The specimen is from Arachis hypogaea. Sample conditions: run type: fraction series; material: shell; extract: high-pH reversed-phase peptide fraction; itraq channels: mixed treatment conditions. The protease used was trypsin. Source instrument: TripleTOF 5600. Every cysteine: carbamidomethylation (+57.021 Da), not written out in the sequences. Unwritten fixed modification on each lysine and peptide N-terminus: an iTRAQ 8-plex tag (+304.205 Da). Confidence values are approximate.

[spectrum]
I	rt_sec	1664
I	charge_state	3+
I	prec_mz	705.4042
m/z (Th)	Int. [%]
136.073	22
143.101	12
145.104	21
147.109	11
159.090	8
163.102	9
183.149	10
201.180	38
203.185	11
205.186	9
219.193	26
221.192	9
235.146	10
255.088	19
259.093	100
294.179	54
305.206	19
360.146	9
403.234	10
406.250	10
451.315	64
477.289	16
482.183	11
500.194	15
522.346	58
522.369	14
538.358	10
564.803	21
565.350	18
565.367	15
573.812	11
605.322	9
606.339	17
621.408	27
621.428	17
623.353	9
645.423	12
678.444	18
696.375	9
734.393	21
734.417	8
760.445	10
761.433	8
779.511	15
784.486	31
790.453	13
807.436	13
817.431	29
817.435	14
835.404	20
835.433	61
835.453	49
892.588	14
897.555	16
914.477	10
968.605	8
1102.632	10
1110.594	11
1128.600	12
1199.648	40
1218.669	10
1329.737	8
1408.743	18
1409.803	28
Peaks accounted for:
mz,ion
451.315,y1 +K
522.346,y2 +A
621.428,y3 +V
784.486,y4 +Y
897.555,y5 +L
968.605,y6 +A
477.289,b2 +TA
606.339,b3 +E
734.393,b4 +Q
835.453,b5 +T
817.435,b5-H2O
914.477,b6-H2O
1128.600,b8-H2O
1199.648,b9-H2O
136.073,imm Y
What it could be: {"TAEQTPLTALYVAK": "99%"}
Modifications: only the fixed ones
Cleavages seen: 10 of 13
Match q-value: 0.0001
From protein: aldehyde dehydrogenase (NAD(+)) (Ahy_B01g054897, A0A445AUI1)
Protein positions: 232-245